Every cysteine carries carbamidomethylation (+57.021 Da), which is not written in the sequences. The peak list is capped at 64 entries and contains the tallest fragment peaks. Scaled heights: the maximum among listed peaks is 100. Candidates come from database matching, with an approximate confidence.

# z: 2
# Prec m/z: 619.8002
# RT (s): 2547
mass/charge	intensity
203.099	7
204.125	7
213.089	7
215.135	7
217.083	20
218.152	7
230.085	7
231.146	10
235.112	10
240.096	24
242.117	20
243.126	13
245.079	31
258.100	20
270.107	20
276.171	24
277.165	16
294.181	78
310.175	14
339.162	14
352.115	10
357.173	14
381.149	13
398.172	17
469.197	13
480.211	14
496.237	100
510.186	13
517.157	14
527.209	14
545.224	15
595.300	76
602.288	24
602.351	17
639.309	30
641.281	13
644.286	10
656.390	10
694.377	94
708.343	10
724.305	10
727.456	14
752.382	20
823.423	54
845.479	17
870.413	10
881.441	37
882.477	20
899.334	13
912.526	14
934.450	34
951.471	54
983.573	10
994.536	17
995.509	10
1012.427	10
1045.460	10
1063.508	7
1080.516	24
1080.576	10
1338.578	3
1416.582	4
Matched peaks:
294.18,y2
496.24,y4
595.30,y5
694.38,y6
823.42,y7
951.47,y8
1080.52,y9
545.22,b5
644.29,b6
276.17,y2-H2O
934.45,y8-NH3
1063.51,y9-NH3
270.11,b3-H2O
398.17,b4-H2O
527.21,b5-H2O
339.16,QEV-H2O internal
357.17,QEV internal
Peptide call: GTEQEVVSDFK (confidence 99%)
Modifications: none | Elemental formula: C53H83N13O21 | Error: +2.6 ppm | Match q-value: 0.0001 | Order not fixed by the main ion series: G1-T2, S8-D9, F10-K11

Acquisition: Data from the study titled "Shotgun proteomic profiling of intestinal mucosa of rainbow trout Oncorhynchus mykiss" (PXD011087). The biological source of the sample is Oncorhynchus mykiss. Sample details: material: posterior intestinal mucosa; treatment: mock exposure (sterile tryptic soya broth); time: 3 days post exposure; extract: FASP tryptic digest. The enzyme used for digestion was trypsin. Spectra from TripleTOF 5600.